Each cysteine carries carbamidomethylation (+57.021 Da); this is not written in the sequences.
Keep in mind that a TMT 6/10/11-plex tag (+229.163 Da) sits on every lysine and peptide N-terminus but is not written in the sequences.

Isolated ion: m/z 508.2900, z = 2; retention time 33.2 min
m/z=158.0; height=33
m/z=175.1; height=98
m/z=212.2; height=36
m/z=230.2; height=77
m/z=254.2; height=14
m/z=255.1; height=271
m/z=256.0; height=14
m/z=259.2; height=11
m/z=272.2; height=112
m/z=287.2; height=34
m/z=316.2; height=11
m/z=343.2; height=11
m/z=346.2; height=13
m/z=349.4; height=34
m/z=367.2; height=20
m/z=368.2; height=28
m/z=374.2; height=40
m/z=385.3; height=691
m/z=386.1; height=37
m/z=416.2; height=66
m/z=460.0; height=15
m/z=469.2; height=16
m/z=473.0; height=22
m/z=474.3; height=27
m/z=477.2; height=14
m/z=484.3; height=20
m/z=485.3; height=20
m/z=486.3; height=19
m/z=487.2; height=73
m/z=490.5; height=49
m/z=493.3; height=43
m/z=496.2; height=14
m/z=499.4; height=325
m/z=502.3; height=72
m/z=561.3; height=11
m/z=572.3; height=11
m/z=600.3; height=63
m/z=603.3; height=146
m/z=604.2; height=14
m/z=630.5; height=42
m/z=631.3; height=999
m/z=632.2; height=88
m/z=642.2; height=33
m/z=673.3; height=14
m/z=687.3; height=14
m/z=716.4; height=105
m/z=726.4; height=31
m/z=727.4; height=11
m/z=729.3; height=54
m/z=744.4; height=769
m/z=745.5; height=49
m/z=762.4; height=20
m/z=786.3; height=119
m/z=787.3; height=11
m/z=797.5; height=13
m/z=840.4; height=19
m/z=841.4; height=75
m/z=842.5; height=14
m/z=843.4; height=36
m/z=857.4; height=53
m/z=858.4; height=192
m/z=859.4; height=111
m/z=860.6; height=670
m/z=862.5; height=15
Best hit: GSQELPR
Assignment confidence: 0.98
Chemical formula: C40[13C]4H75N12[15N]O14 | Calculated monoisotopic mass: 1014.5661 Da | Intensity explained: 67% | Cleavages seen: 6 of 6 | Neutral mass: 1014.565 Da | Stretches of unproven order: none
Explained peaks:
mz,ion
158.0,y1-NH3
175.1,y1
255.1,y2-NH3
272.2,y2
287.2,b1
367.2,y3-H2O
368.2,y3-NH3
374.2,b2
385.3,y3
386.1,y3 isotope
474.3,a3
499.4,precursor-H2O++
502.3,b3
603.3,a4
631.3,b4
632.2,b4 isotope
642.2,y5
716.4,a5
726.4,b5-H2O
729.3,y6
744.4,b5
745.5,b5 isotope
841.4,b6
842.5,b6 isotope

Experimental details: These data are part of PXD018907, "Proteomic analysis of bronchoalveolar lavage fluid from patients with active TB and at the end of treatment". The material is from Homo sapiens. Exploratory study of the host proteome in bronchoalveolar lavage fluid supernatant from tuberculosis patients, comparing active pretreatment TB cases with clinically cured patients at the end of standard 6-month therapy (one of whom later relapsed). All ten patient samples were multiplexed in a single TMT 10-plex set and fractionated into 10 fractions before LC-MS. The sample: material: bronchoalveolar lavage fluid supernatant; mixed groups: active TB pretreatment and end of treatment in one TMT set; extract: albumin and IgG depleted, C18 StageTip fractionated peptides; fraction: fraction 1. The proteins had been digested by trypsin. Fragment spectra were generated by CID and measured on Orbitrap Fusion Lumos. Fragment m/z values are accurate only to about 0.5.